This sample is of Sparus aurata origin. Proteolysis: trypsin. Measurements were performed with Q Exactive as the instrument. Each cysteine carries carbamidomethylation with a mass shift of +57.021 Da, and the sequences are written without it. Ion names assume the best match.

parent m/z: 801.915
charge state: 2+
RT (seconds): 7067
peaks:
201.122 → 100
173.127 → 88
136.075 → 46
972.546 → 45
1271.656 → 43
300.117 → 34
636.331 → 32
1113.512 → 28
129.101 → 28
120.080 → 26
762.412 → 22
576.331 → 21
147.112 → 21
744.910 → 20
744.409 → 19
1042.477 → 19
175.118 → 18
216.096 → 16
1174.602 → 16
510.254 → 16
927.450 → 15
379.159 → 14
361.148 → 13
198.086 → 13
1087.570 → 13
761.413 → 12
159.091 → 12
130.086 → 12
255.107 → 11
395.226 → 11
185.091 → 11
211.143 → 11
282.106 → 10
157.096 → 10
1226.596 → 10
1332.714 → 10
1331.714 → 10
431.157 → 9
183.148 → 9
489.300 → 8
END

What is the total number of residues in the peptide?
The peptide has 14 residues.

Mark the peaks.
[(147.112, "y1"), (489.300, "y4"), (576.331, "y5"), (762.412, "y6"), (972.546, "y8"), (1087.570, "y9"), (1174.602, "y10"), (1271.656, "y11"), (636.331, "y11^2+"), (201.122, "b2"), (129.101, "y1-H2O"), (130.086, "y1-NH3"), (173.127, "a2"), (157.096, "int PS-CO"), (183.148, "int PL-CO"), (185.091, "int PS"), (211.143, "int PL"), (282.106, "int PSD-H2O"), (300.117, "int PSD"), (431.157, "int MPSD"), (159.091, "Imm-W")]

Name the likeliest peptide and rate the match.
* TVMPSDPLWSTLQK, probability 99%
Likely co-fragmented peptide: QSYLADGFNVDFTK/2 at m/z 802.88, with b2 216.096, b3 379.159, y3 395.226, y4 510.254, y8 927.450, y9 1042.477, y10 1113.512, y11 1226.596